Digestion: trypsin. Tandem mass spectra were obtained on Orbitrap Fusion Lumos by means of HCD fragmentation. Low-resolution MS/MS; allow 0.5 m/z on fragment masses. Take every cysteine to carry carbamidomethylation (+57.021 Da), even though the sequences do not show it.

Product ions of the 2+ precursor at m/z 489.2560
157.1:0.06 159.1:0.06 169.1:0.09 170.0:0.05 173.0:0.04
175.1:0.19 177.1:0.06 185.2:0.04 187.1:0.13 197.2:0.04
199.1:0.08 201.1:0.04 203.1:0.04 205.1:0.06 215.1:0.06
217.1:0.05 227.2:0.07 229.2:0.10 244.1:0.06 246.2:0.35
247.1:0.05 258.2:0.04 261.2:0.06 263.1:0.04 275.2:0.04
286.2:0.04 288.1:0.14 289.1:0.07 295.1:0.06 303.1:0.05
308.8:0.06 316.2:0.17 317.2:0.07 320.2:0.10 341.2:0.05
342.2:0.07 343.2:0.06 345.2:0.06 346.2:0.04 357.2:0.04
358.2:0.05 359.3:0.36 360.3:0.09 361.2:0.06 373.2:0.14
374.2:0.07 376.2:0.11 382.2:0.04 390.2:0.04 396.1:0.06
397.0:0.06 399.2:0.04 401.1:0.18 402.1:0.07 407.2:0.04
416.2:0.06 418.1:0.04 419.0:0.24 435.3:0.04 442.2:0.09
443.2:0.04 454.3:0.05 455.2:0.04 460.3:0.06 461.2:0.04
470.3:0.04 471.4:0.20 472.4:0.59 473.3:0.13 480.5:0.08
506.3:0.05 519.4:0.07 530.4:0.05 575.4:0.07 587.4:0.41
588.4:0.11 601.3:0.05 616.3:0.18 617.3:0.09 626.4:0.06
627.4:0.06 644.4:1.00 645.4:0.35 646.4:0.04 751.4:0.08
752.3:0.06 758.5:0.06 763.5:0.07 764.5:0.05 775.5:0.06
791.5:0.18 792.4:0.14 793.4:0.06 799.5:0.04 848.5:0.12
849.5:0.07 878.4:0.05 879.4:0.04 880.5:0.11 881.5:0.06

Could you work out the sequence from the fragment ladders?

With a charge of 2+, the precursor at m/z 489.2560 amounts to 976.497 Da as a neutral molecule.

y ladder, read from the C-terminal end, beginning with water plus a proton (19.018):
y1 175.1: +156.1 = R
y2 246.2: +71.1 = A
y3 359.3: +113.1 = L/I
y4 472.4: +113.1 = L/I
y5 587.4: +115.0 = D
y6 644.4: +57.0 = G
y7 791.5: +147.1 = F
y8 848.5: +57.0 = G
From the final y ion to the full peptide (MH+): 129.0 = E

b series (read from the N-terminus; start 1.007, a proton):
b(n) 187.1: +186.1 = a gap that may be W, or A + D, or E + G, or S + V (this step gives no order)
b(n) 506.3: +319.2 = a gap that may be R + Y (this step gives no order)

The spectrum is assigned to EGFGDLLAR, calculated mass 976.498 Da. Caveat: nothing in these steps tells L from I.

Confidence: near certain, 99%
Identified fragments: 159.1 (a2) | 169.1 (b2-H2O) | 175.1 (y1) | 187.1 (b2) | 229.2 (y2-NH3) | 246.2 (y2) | 316.2 (b3-H2O) | 359.3 (y3) | 360.3 (y3 13C) | 373.2 (b4-H2O) | 472.4 (y4) | 473.3 (y4 13C) | 506.3 (b5) | 587.4 (y5) | 588.4 (y5 13C) | 601.3 (b6-H2O) | 626.4 (y6-H2O) | 644.4 (y6) | 645.4 (y6 13C) | 791.5 (y7) | 848.5 (y8) | 849.5 (y8 13C)